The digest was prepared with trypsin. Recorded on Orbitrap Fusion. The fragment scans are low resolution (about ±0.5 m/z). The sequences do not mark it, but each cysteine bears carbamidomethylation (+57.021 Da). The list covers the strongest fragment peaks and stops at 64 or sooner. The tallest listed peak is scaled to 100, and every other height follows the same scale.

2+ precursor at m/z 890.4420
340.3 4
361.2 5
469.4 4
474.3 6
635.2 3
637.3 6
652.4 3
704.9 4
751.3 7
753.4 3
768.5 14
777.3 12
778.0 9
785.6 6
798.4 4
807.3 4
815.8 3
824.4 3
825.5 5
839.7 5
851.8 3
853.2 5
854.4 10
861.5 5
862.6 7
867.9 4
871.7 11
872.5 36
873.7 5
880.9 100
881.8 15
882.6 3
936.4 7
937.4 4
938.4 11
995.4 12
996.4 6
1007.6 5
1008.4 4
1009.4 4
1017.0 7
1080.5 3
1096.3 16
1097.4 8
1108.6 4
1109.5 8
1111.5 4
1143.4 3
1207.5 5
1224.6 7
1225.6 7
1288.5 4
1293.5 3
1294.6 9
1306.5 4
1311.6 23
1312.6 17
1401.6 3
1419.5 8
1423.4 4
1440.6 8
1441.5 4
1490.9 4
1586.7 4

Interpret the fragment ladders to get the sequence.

Neutral precursor mass: 1778.869 Da, from m/z 890.4420 at charge 2+.

The y ions, taken from the C-terminus, build up from water plus a proton (19.018):
y 361.2: +342.2 = a mass that would fit R + W
y 474.3: +113.1 = L/I
y 637.3: +163.0 = Y
y 751.3: +114.0 = N
y 995.4: +244.1 = a mass that would fit D + E, or F + P, or L/I + M, or M(+15.99) + P
y 1096.3: +100.9 = T
y 1224.6: +128.3 = K/Q
y 1311.6: +87.0 = S
y 1440.6: +129.0 = E
Between the last y ion and the whole peptide (MH+): 339.3 = a gap (residues unknown)

Start at 1.007 (a proton) and follow the b series from the N-terminus:
b 340.3: +339.3 = a gap (residues unknown)
b 469.4: +129.1 = E
b 785.6: +316.2 = a mass that would fit C(+57.02) + R
b 1143.4: +357.8 = a gap (residues unknown)
b 1306.5: +163.1 = Y
b 1419.5: +113.0 = L/I
b 1490.9: +71.4 = A
(MH+ - H2O) less the final b ion: 271.0 = a mass that would fit D + R

So far the sequence reads {339.3}ES(K/Q)T{244.1}NYLA{271.0}, with masses in place of the unread parts. Read L as L or I.

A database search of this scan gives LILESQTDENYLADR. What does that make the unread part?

339.3 Da is LIL, whose residues add up to 339.252.
244.1 Da is DE, whose residues add up to 244.070.
271.0 Da is DR, whose residues add up to 271.128.
The peptide's calculated mass is 1778.869 Da.

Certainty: confident, 99%
Interpreted peaks: 340.3 b3 | 361.2 y3 | 469.4 b4 | 474.3 y4 | 637.3 y5 | 751.3 y6 | 768.5 b7-NH3 or y13-H2O 2+ | 777.3 y13 2+ | 785.6 b7 | 872.5 a8 | 880.9 parent-H2O 2+ | 995.4 y8 | 996.4 y8 isotope | 1096.3 y9 | 1097.4 y9 isotope | 1143.4 b10 | 1207.5 y10-NH3 | 1224.6 y10 | 1288.5 b11-H2O | 1293.5 y11-H2O | 1294.6 y11-NH3 | 1306.5 b11 | 1311.6 y11 | 1312.6 y11 isotope | 1401.6 b12-H2O | 1419.5 b12 | 1440.6 y12 | 1441.5 y12 isotope | 1490.9 b13